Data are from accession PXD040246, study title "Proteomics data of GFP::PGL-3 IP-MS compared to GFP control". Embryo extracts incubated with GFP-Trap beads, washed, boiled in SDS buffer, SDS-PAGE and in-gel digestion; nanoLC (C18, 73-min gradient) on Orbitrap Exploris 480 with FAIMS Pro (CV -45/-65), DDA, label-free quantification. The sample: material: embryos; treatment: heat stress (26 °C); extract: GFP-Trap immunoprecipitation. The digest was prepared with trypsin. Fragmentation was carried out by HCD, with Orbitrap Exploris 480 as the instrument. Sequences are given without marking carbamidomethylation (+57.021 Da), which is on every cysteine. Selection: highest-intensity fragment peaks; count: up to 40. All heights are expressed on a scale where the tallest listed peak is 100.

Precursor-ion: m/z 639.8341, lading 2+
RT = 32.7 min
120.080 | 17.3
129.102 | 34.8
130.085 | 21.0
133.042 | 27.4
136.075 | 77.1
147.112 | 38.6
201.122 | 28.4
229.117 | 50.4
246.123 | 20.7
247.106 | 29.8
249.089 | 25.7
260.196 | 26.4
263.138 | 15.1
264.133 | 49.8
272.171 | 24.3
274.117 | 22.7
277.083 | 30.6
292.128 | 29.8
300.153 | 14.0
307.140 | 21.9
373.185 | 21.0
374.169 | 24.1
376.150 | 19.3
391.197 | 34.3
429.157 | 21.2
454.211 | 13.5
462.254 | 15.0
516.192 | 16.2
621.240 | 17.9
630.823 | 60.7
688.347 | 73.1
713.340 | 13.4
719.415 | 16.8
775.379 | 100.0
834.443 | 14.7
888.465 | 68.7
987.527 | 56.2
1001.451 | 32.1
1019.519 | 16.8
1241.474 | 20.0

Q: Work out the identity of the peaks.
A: 147.112: y_1 +K | 260.196: y_2 +I | 462.254: y_4 +SD | 688.347: y_6 +PE | 775.379: y_7 +S | 888.465: y_8 +I | 987.527: y_9 +V | 292.128: b_2 +QY | 391.197: b_3 +V | 129.102: y_1-H2O | 130.085: y_1-NH3 | 274.117: b_2-H2O | 373.185: b_3-H2O | 374.169: b_3-NH3 | 1001.451: b_9-H2O | 264.133: a_2 | 630.823: precursor-H2O²⁺ | 201.122: internal-IS | 229.117: internal-DI | 263.138: internal-YV | 429.157: internal-PESD | 136.075: imm Y

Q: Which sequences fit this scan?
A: QYVISPESDIK
Assignment confidence: 0.99

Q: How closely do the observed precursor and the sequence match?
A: Using the theoretical m/z of 639.8324, one obtains an error of +2.6 ppm.

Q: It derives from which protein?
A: Protein asunder (ints-13, O44500), residues 550 to 560.

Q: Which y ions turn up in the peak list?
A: y1, y2, y4, y6, y7, y8 and y9.

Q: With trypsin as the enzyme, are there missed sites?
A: There are none.